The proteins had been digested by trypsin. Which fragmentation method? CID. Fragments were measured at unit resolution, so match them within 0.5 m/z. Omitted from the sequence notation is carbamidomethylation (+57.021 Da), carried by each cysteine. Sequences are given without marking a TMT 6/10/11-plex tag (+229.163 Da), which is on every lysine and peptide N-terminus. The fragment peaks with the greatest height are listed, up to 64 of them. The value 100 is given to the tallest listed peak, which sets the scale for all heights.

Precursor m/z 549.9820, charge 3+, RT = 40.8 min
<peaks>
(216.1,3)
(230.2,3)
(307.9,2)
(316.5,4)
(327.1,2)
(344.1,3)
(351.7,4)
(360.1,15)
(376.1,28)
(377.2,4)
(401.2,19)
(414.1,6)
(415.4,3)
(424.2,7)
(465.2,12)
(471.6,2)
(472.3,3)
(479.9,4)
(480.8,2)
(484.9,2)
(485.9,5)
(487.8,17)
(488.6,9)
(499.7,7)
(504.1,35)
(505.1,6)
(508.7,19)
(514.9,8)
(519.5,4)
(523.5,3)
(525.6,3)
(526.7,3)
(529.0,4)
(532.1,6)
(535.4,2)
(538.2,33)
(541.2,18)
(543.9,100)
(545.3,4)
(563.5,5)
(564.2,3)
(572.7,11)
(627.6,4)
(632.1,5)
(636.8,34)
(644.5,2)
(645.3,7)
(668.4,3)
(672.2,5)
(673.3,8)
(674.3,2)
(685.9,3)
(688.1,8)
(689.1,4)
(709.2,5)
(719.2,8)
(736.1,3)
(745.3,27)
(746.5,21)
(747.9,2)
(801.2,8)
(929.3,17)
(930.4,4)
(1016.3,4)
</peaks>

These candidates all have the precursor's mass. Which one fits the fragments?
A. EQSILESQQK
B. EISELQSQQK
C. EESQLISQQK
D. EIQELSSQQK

Pick B, EISELQSQQK. Number of matched b and y ions: 11 for A, 15 for B, 10 for C and 10 for D.

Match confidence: 99%
Interpreted peaks:
316.5	y(3)++
360.1	y(4)++
376.1	y(1)
377.2	y(1) isotope
401.2	b(5)++
424.2	y(5)++
465.2	b(6)++
504.1	y(2)
505.1	y(2) isotope
508.7	b(7)++
541.2	b(3)-H2O
543.9	parent-H2O+++
545.3	y(7)++
572.7	b(8)++
636.8	b(9)++
645.3	y(9)++
688.1	b(4)
689.1	b(4) isotope
719.2	y(4)
801.2	b(5)
929.3	b(6)
930.4	b(6) isotope
1016.3	b(7)